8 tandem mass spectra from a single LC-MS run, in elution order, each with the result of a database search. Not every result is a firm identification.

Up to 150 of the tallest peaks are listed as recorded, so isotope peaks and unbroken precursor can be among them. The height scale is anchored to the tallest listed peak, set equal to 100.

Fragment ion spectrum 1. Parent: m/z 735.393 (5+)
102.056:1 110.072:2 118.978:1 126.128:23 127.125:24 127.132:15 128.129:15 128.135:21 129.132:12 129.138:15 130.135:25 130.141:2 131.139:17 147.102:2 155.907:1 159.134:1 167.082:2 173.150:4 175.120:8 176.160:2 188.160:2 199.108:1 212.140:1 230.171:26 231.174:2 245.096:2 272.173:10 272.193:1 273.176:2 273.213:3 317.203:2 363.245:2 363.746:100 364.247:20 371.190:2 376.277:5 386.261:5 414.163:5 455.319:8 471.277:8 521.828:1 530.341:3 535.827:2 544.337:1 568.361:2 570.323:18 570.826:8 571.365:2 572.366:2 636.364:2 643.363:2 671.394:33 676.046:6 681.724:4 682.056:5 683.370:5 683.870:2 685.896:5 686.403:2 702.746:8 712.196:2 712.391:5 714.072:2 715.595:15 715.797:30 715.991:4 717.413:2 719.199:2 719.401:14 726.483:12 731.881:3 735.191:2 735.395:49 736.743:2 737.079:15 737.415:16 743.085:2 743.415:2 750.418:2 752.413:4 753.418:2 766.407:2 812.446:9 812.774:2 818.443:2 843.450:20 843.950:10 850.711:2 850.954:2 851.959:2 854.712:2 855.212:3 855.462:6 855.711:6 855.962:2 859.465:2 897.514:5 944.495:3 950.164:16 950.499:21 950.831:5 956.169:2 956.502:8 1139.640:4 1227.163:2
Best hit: (+229.16)-K(+229.16)GASREPGEEADK(+229.16)PS(+79.97)PEPGSGDPK(+229.16)PR as its M+1 isotope, probability 0.90
Peak labels: [(102.056, "imm(E)"), (126.128, "reporter ion"), (127.125, "reporter ion"), (127.132, "reporter ion"), (128.129, "reporter ion"), (128.135, "reporter ion"), (129.132, "reporter ion"), (129.138, "reporter ion"), (130.135, "reporter ion"), (130.141, "reporter ion"), (131.139, "reporter ion"), (175.120, "y1"), (230.171, "whole tag"), (231.174, "whole tag iso1"), (272.173, "y2"), (273.176, "y2 iso1"), (363.746, "y4²⁺"), (364.247, "y4²⁺ iso1"), (414.163, "int. PGSGD"), (455.319, "int. K(+229.16)P"), (535.827, "b6-NH3²⁺"), (544.337, "b6²⁺"), (570.323, "y9²⁺"), (570.826, "y9²⁺ iso1"), (681.724, "b13³⁺"), (682.056, "b13³⁺ iso1"), (683.370, "y11²⁺"), (683.870, "y11²⁺ iso1"), (685.896, "b9²⁺"), (686.403, "b9²⁺ iso1"), (714.072, "b14³⁺"), (715.595, "precursor-H3PO4⁵⁺"), (715.797, "precursor-H3PO4⁵⁺ iso1"), (726.483, "y4"), (735.191, "precursor⁵⁺"), (735.395, "precursor⁵⁺ iso1"), (750.418, "b10²⁺"), (766.407, "y13-H3PO4²⁺"), (843.450, "b12²⁺"), (843.950, "b12²⁺ iso1"), (1139.640, "y9")]

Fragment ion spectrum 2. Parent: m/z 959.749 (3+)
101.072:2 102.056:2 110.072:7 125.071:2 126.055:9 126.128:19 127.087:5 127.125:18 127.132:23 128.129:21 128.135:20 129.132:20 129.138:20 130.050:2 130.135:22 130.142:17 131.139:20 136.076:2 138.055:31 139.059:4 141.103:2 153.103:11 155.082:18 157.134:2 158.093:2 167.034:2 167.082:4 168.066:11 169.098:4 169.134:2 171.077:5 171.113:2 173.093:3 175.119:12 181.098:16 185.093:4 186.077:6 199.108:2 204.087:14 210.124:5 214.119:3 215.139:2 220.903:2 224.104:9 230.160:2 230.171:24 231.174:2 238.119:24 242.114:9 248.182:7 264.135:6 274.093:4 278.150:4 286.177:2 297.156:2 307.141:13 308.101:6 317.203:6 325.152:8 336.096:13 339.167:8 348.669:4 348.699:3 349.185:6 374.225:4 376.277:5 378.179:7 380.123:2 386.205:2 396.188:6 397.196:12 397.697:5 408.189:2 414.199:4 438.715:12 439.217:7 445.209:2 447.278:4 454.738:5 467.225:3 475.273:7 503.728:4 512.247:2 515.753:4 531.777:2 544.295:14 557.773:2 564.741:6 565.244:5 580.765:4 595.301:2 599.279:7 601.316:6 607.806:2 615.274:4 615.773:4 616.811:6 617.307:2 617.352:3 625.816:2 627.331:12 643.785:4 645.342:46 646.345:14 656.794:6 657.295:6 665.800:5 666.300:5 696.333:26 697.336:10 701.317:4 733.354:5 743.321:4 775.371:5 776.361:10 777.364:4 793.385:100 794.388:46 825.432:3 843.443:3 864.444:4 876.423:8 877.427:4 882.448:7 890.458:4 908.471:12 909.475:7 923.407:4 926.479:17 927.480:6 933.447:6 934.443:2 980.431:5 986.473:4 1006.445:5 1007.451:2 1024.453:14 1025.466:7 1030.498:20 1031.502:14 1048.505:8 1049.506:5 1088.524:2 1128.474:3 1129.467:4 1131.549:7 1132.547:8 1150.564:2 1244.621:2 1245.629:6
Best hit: (+229.16)-SGTST(+79.97)PTT(+79.97)PGSTAITPGT(+79.97)PPSYSSR, probability 0.75; (+229.16)-SGTST(+79.97)PTTPGS(+79.97)TAITPGT(+79.97)PPSYSSR, probability 0.05; (+229.16)-SGTST(+79.97)PTTPGST(+79.97)AITPGT(+79.97)PPSYSSR, probability 0.05
These differ only in where the modification sits.
Peak labels, assuming the first: [(126.128, "reporter ion"), (127.087, "int. PG-CO"), (127.125, "reporter ion"), (127.132, "reporter ion"), (128.129, "reporter ion"), (128.135, "reporter ion"), (129.132, "reporter ion"), (129.138, "reporter ion"), (130.135, "reporter ion"), (130.142, "reporter ion"), (131.139, "reporter ion"), (136.076, "imm(Y)"), (155.082, "int. PG"), (158.093, "y1-NH3"), (167.082, "int. PS-H2O"), (171.113, "int. PT-CO"), (173.093, "int. TA"), (175.119, "y1"), (181.098, "int. PT-H2O"), (185.093, "int. PS"), (199.108, "int. PT"), (215.139, "int. IT"), (224.104, "int. PGS-H2O"), (230.171, "whole tag"), (231.174, "whole tag iso1"), (242.114, "int. PGS"), (286.177, "int. TAI"), (317.203, "b1"), (336.096, "int. T(+79.97)PG"), (348.669, "y6²⁺"), (349.185, "y3"), (374.225, "b2"), (380.123, "int. T(+79.97)PT"), (397.196, "y7²⁺"), (397.697, "y7²⁺ iso1"), (414.199, "int. PGSTA"), (438.715, "y8-H3PO4²⁺"), (439.217, "y8-H3PO4²⁺ iso1"), (445.209, "int. PPSY"), (447.278, "a3"), (467.225, "y9-H3PO4²⁺"), (475.273, "b3"), (512.247, "y4"), (515.753, "y10-H3PO4²⁺"), (544.295, "b4-H2O"), (564.741, "y10²⁺"), (565.244, "y10²⁺ iso1"), (599.279, "y5"), (645.342, "b5-H3PO4"), (646.345, "b5-H3PO4 iso1"), (696.333, "y6"), (697.336, "y6 iso1"), (743.321, "b5"), (775.371, "y7-H2O"), (776.361, "y7-NH3"), (777.364, "y7-NH3 iso1"), (793.385, "y7"), (794.388, "y7 iso1"), (843.443, "b7-H3PO4"), (876.423, "y8-H3PO4"), (877.427, "y8-H3PO4 iso1"), (923.407, "b7-H2O"), (933.447, "y9-H3PO4"), (934.443, "y9-H3PO4 iso1"), (1024.453, "b8-H3PO4"), (1030.498, "y10-H3PO4"), (1031.502, "y10-H3PO4 iso1"), (1128.474, "y10"), (1131.549, "y11-H3PO4"), (1132.547, "y11-H3PO4 iso1"), (1244.621, "y12-H3PO4")]

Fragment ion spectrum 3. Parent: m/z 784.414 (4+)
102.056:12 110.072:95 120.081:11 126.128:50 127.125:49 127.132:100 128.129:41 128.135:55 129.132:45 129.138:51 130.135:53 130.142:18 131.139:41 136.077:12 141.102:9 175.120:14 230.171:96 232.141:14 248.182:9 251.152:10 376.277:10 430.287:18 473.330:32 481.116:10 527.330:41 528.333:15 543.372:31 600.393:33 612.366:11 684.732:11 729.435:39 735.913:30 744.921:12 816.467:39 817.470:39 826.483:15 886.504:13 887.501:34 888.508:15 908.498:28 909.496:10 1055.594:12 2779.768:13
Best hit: (+229.16)-SLLGESAPALHLNK(+229.16)GT(+79.97)PSQS(+79.97)PVVGR as its M+1 isotope, probability 0.75; (+229.16)-SLLGESAPALHLNK(+229.16)GT(+79.97)PS(+79.97)QSPVVGR as its M+1 isotope, probability 0.10
These differ only in where the modification sits.
Peak labels, assuming the first: [(102.056, "imm(E)"), (110.072, "imm(H)"), (126.128, "reporter ion"), (127.125, "reporter ion"), (127.132, "reporter ion"), (128.129, "reporter ion"), (128.135, "reporter ion"), (129.132, "reporter ion"), (129.138, "reporter ion"), (130.135, "reporter ion"), (130.142, "reporter ion"), (131.139, "reporter ion"), (175.120, "y1"), (230.171, "whole tag"), (232.141, "y2"), (251.152, "int. LH"), (430.287, "b2"), (527.330, "y5"), (528.333, "y5 iso1"), (543.372, "b3"), (600.393, "b4"), (729.435, "b5"), (816.467, "b6"), (817.470, "b6 iso1"), (887.501, "b7"), (888.508, "b7 iso1"), (908.498, "y9-H3PO4"), (909.496, "y9-H3PO4 iso1"), (1055.594, "b9")]

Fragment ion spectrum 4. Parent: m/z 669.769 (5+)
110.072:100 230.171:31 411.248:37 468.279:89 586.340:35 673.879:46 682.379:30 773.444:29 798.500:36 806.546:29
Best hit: (+229.16)-LQDVIHVQGGSPLQAS(+79.97)PDK(+229.16)VPLDVHR as its M+1 isotope, probability 0.45; (+229.16)-LQDVIHVQGGS(+79.97)PLQASPDK(+229.16)VPLDVHR as its M+1 isotope, probability 0.10
These differ only in where the modification sits.
Peak labels, assuming the first: [(110.072, "imm(H)"), (230.171, "whole tag"), (411.248, "y3"), (468.279, "b6²⁺"), (586.340, "b3"), (673.879, "b11-NH3²⁺"), (682.379, "b11²⁺"), (798.500, "b5")]

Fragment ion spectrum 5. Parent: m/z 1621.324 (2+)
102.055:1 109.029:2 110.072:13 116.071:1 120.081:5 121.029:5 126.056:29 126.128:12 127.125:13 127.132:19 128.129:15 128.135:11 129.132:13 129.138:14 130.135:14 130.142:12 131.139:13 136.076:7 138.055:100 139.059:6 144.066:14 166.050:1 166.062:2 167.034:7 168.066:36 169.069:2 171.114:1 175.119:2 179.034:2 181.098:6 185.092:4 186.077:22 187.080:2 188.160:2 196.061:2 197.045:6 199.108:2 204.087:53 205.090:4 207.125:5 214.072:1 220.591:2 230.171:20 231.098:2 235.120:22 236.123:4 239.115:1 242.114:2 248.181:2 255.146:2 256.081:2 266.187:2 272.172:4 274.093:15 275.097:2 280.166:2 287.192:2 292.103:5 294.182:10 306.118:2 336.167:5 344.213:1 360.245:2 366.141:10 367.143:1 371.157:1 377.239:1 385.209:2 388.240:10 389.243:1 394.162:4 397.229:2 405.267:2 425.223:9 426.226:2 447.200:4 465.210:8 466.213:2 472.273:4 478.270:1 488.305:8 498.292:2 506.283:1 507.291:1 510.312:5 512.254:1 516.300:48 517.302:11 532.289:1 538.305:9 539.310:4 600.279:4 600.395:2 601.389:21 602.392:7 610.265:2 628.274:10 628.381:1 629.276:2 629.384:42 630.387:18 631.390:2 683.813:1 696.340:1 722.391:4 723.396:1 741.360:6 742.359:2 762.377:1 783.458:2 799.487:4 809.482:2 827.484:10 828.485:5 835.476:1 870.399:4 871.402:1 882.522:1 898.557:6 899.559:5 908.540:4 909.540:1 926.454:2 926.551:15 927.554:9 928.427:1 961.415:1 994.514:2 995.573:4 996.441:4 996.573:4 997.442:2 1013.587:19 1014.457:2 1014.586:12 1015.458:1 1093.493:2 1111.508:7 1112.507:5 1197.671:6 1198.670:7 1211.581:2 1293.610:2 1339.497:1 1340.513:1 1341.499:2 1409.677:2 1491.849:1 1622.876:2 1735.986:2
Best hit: (+229.16)-GTQLPTVSPSPPVMIPTVPHT(+79.97)EYIEGSP as its M+1 isotope, probability 0.40; (+229.16)-GTQLPTVSPSPPVMIPTVPHTEYIEGS(+79.97)P as its M+1 isotope, probability 0.35; (+229.16)-GTQLPTVSPSPPVMIPT(+79.97)VPHTEYIEGSP as its M+1 isotope, probability 0.10
These differ only in where the modification sits.
Peak labels, assuming the first: [(102.055, "imm(E)"), (110.072, "imm(H)"), (116.071, "y1"), (126.128, "reporter ion"), (127.125, "reporter ion"), (127.132, "reporter ion"), (128.129, "reporter ion"), (128.135, "reporter ion"), (129.132, "reporter ion"), (129.138, "reporter ion"), (130.135, "reporter ion"), (130.142, "reporter ion"), (131.139, "reporter ion"), (136.076, "imm(Y)"), (185.092, "y2-H2O"), (230.171, "whole tag"), (242.114, "y3-H2O"), (287.192, "b1"), (294.182, "int. PPV"), (360.245, "a2"), (371.157, "y4-H2O"), (385.209, "int. PTVS"), (388.240, "b2"), (389.243, "b2 iso1"), (425.223, "int. PPVM"), (426.226, "int. PPVM iso1"), (478.270, "int. PSPPV"), (488.305, "a3"), (498.292, "b3-H2O"), (516.300, "b3"), (517.302, "b3 iso1"), (532.289, "int. PTVPH"), (538.305, "int. PPVMI"), (539.310, "int. PPVMI iso1"), (601.389, "a4"), (602.392, "a4 iso1"), (629.384, "b4"), (630.387, "b4 iso1"), (631.390, "b4 iso2"), (799.487, "a6"), (809.482, "b6-H2O"), (827.484, "b6"), (828.485, "b6 iso1"), (898.557, "a7"), (899.559, "a7 iso1"), (908.540, "b7-H2O"), (909.540, "b7-H2O iso1"), (926.551, "b7"), (927.554, "b7 iso1"), (995.573, "b8-H2O"), (996.573, "b8-H2O iso1"), (1013.587, "b8"), (1014.457, "y9-H3PO4"), (1014.586, "b8 iso1"), (1015.458, "y9-H3PO4 iso1"), (1111.508, "y10-H3PO4"), (1112.507, "y10-H3PO4 iso1"), (1197.671, "b10"), (1198.670, "b10 iso1")]

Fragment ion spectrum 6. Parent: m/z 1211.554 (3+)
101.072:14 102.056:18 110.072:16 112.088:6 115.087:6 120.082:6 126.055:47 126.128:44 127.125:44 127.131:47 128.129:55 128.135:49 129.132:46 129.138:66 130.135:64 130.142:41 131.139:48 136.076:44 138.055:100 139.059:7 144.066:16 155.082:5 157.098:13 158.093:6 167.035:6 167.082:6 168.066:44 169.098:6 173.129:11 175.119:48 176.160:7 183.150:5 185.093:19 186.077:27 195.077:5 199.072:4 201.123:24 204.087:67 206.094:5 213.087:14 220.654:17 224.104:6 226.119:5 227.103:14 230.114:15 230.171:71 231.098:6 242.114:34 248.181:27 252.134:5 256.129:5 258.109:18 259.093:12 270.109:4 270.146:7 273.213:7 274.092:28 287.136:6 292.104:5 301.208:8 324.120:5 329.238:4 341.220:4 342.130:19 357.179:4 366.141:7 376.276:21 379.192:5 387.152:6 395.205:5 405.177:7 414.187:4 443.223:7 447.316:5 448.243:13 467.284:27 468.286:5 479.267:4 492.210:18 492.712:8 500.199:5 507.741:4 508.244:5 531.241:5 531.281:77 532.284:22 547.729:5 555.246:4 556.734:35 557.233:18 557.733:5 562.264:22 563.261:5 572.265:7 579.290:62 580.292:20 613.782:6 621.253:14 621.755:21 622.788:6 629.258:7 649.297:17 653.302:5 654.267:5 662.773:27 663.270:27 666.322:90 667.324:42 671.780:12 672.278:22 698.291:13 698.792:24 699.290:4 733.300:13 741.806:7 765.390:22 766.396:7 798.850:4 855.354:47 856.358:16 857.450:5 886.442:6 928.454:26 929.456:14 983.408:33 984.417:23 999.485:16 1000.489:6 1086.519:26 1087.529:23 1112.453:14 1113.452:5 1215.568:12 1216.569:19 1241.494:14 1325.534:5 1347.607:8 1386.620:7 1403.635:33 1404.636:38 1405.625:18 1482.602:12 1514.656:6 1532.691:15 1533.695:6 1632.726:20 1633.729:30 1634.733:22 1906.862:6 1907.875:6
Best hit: (+229.16)-AM(+15.99)T(+79.97)PEQEETASLLSSVTQGMESAYVSPSGYR as its M+1 isotope, probability 0.60; (+229.16)-AM(+15.99)T(+79.97)PEQEETASLLSSVTQ(+0.98)GMESAYVSPSGYR, probability 0.40
Deamidation and a 13C precursor both add about 1 Da.
Peak labels, assuming the first: [(101.072, "imm(Q)"), (102.056, "imm(E)"), (112.088, "imm(R-NH3)"), (126.128, "reporter ion"), (127.125, "reporter ion"), (127.131, "reporter ion"), (128.129, "reporter ion"), (128.135, "reporter ion"), (129.132, "reporter ion"), (129.138, "reporter ion"), (130.135, "reporter ion"), (130.142, "reporter ion"), (131.139, "reporter ion"), (136.076, "imm(Y)"), (158.093, "y1-NH3"), (175.119, "y1"), (224.104, "int. PSG-H2O"), (230.171, "whole tag"), (242.114, "int. PSG"), (273.213, "a1"), (287.136, "int. TQG"), (301.208, "b1"), (387.152, "int. EQE"), (395.205, "y3"), (405.177, "int. PSGY"), (448.243, "b2"), (531.281, "b3-H3PO4"), (532.284, "b3-H3PO4 iso1"), (562.264, "y5-NH3"), (579.290, "y5"), (580.292, "y5 iso1"), (629.258, "b3"), (649.297, "y6-NH3"), (666.322, "y6"), (667.324, "y6 iso1"), (765.390, "y7"), (766.396, "y7 iso1"), (855.354, "b5"), (856.358, "b5 iso1"), (928.454, "y8"), (929.456, "y8 iso1"), (983.408, "b6"), (984.417, "b6 iso1"), (999.485, "y9"), (1000.489, "y9 iso1"), (1086.519, "y10"), (1087.529, "y10 iso1"), (1112.453, "b7"), (1113.452, "b7 iso1"), (1215.568, "y11"), (1216.569, "y11 iso1"), (1241.494, "b8"), (1403.635, "y13"), (1404.636, "y13 iso1"), (1482.602, "b11-H2O"), (1514.656, "y14-NH3"), (1632.726, "y15"), (1633.729, "y15 iso1"), (1634.733, "y15 iso2")]

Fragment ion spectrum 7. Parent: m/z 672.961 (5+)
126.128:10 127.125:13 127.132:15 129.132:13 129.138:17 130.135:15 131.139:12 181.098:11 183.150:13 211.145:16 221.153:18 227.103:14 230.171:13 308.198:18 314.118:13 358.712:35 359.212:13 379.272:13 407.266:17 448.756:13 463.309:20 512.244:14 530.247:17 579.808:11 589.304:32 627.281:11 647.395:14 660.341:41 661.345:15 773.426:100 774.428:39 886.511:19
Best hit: (+229.16)-ETEALLQSIGISPEPPLVPTPM(+15.99)S(+79.97)PSSK(+229.16) as its M+1 isotope, probability 0.75; (+229.16)-ETEALLQSIGISPEPPLVPT(+79.97)PM(+15.99)SPSSK(+229.16) as its M+1 isotope, probability 0.10
These differ only in where the modification sits.
Peak labels, assuming the first: [(126.128, "reporter ion"), (127.125, "reporter ion"), (127.132, "reporter ion"), (129.132, "reporter ion"), (129.138, "reporter ion"), (130.135, "reporter ion"), (131.139, "reporter ion"), (183.150, "int. PL-CO"), (211.145, "int. PL"), (227.103, "int. PE"), (230.171, "whole tag"), (308.198, "int. PPL"), (358.712, "y5-H3PO4²⁺"), (359.212, "y5-H3PO4²⁺ iso1"), (407.266, "int. PPLV"), (463.309, "y2"), (579.808, "y9-H3PO4²⁺"), (589.304, "b3"), (647.395, "y4"), (660.341, "b4"), (661.345, "b4 iso1"), (773.426, "b5"), (774.428, "b5 iso1"), (886.511, "b6")]

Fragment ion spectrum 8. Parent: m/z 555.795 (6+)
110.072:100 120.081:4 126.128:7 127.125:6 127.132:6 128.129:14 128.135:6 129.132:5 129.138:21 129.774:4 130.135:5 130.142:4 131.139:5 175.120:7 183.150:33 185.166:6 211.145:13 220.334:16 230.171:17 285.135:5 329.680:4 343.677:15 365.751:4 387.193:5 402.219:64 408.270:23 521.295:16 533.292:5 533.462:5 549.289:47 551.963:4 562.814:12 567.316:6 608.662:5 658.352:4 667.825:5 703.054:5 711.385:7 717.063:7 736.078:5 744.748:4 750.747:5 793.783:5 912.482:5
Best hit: (+229.16)-GDFHS(+79.97)PIVLGRPPNTEDRESPSVK(+229.16)R as its M+1 isotope, probability 0.55; (+229.16)-GDFHSPIVLGRPPNTEDRES(+79.97)PSVK(+229.16)R as its M+1 isotope, probability 0.25
These differ only in where the modification sits.
Peak labels, assuming the first: [(110.072, "imm(H)"), (120.081, "imm(F)"), (126.128, "reporter ion"), (127.125, "reporter ion"), (127.132, "reporter ion"), (128.129, "reporter ion"), (128.135, "reporter ion"), (129.132, "reporter ion"), (129.138, "reporter ion"), (130.135, "reporter ion"), (130.142, "reporter ion"), (131.139, "reporter ion"), (175.120, "y1"), (183.150, "int. PI-CO"), (211.145, "int. PI"), (230.171, "whole tag"), (285.135, "int. FH"), (343.677, "b4²⁺"), (402.219, "b2"), (408.270, "y5²⁺"), (521.295, "a3"), (549.289, "b3"), (793.783, "y19³⁺"), (912.482, "y14-NH3²⁺")]

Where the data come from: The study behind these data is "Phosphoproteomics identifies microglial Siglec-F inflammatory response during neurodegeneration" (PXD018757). Source organism: Mus musculus. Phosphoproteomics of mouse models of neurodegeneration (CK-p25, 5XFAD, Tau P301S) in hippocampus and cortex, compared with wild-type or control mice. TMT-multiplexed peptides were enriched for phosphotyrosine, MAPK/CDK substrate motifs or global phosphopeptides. Recorded for this sample: method: TMT labelled, phosphopeptide enrichment, LC-MS/MS. Protein digestion was performed with trypsin. Fragmentation was done with HCD.